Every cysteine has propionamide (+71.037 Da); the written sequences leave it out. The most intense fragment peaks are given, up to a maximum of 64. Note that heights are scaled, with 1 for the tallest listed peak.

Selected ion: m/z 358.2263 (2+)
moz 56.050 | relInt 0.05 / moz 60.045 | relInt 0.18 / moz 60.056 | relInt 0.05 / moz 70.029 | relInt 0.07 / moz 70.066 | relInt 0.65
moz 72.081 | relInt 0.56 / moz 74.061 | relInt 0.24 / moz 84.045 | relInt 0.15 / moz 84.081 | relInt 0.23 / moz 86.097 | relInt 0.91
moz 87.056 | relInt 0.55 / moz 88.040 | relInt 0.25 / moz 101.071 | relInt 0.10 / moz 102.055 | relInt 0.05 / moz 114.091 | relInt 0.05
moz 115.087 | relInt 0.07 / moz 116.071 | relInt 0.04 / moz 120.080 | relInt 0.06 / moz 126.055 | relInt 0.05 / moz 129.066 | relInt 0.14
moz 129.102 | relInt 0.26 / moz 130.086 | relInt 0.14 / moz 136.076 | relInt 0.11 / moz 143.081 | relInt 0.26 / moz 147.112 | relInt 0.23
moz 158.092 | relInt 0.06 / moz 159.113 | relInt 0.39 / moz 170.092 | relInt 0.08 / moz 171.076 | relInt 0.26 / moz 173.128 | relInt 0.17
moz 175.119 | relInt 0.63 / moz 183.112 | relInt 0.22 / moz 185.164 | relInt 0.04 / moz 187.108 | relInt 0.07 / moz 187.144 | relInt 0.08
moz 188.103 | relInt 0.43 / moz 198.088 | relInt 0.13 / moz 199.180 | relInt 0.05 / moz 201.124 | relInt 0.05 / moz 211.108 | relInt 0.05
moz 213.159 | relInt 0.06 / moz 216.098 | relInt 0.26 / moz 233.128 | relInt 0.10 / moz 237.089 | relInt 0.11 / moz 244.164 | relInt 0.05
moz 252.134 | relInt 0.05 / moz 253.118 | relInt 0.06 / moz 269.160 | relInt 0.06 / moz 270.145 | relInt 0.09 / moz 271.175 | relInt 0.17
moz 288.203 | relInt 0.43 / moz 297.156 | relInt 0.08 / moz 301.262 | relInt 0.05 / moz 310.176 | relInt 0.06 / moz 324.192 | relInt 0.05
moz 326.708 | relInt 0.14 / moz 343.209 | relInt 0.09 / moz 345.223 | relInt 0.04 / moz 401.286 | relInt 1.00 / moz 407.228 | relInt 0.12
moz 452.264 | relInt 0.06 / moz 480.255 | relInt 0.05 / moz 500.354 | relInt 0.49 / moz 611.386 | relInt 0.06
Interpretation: LSGGLIR 85%; other 15%
Modified residues: none | Elemental formula: C31H58N10O9 | Monoisotopic mass: 714.4388 Da | Bond coverage: 4 of 6 | Source protein: Uncharacterized protein (PANT1444_LOCUS18498, A0A7S0HZ74) | Residues: 80-86 | Observed mass: 714.438 Da | Order taken from the database: L1-S2
Fragment assignments:
moz 56.050 | relInt 0.05 | id ? / moz 60.045 | relInt 0.18 | id imm S / moz 60.056 | relInt 0.05 | id ? / moz 70.029 | relInt 0.07 | id ? / moz 70.066 | relInt 0.65 | id ?
moz 72.081 | relInt 0.56 | id ? / moz 74.061 | relInt 0.24 | id ? / moz 84.045 | relInt 0.15 | id ? / moz 84.081 | relInt 0.23 | id ? / moz 86.097 | relInt 0.91 | id imm L/I
moz 87.056 | relInt 0.55 | id ? / moz 88.040 | relInt 0.25 | id ? / moz 101.071 | relInt 0.10 | id ? / moz 102.055 | relInt 0.05 | id ? / moz 114.091 | relInt 0.05 | id ?
moz 115.087 | relInt 0.07 | id ? / moz 116.071 | relInt 0.04 | id ? / moz 120.080 | relInt 0.06 | id ? / moz 126.055 | relInt 0.05 | id ? / moz 129.066 | relInt 0.14 | id ?
moz 129.102 | relInt 0.26 | id ? / moz 130.086 | relInt 0.14 | id ? / moz 136.076 | relInt 0.11 | id ? / moz 143.081 | relInt 0.26 | id ? / moz 147.112 | relInt 0.23 | id ?
moz 158.092 | relInt 0.06 | id y1-NH3 / moz 159.113 | relInt 0.39 | id ? / moz 170.092 | relInt 0.08 | id ? / moz 171.076 | relInt 0.26 | id ? / moz 173.128 | relInt 0.17 | id a2
moz 175.119 | relInt 0.63 | id y1 / moz 183.112 | relInt 0.22 | id b2-H2O / moz 185.164 | relInt 0.04 | id ? / moz 187.108 | relInt 0.07 | id ? / moz 187.144 | relInt 0.08 | id ?
moz 188.103 | relInt 0.43 | id ? / moz 198.088 | relInt 0.13 | id ? / moz 199.180 | relInt 0.05 | id ? / moz 201.124 | relInt 0.05 | id b2 / moz 211.108 | relInt 0.05 | id ?
moz 213.159 | relInt 0.06 | id ? / moz 216.098 | relInt 0.26 | id ? / moz 233.128 | relInt 0.10 | id ? / moz 237.089 | relInt 0.11 | id ? / moz 244.164 | relInt 0.05 | id ?
moz 252.134 | relInt 0.05 | id ? / moz 253.118 | relInt 0.06 | id ? / moz 269.160 | relInt 0.06 | id ? / moz 270.145 | relInt 0.09 | id ? / moz 271.175 | relInt 0.17 | id y2-NH3
moz 288.203 | relInt 0.43 | id y2 / moz 297.156 | relInt 0.08 | id b4-H2O / moz 301.262 | relInt 0.05 | id ? / moz 310.176 | relInt 0.06 | id ? / moz 324.192 | relInt 0.05 | id ?
moz 326.708 | relInt 0.14 | id ? / moz 343.209 | relInt 0.09 | id ? / moz 345.223 | relInt 0.04 | id ? / moz 401.286 | relInt 1.00 | id y3 / moz 407.228 | relInt 0.12 | id ?
moz 452.264 | relInt 0.06 | id ? / moz 480.255 | relInt 0.05 | id ? / moz 500.354 | relInt 0.49 | id ? / moz 611.386 | relInt 0.06 | id ?

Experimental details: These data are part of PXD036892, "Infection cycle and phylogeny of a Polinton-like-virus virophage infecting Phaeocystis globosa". The sample: method: Q Exactive HF. enzyme=trypsin. Fragmented by HCD.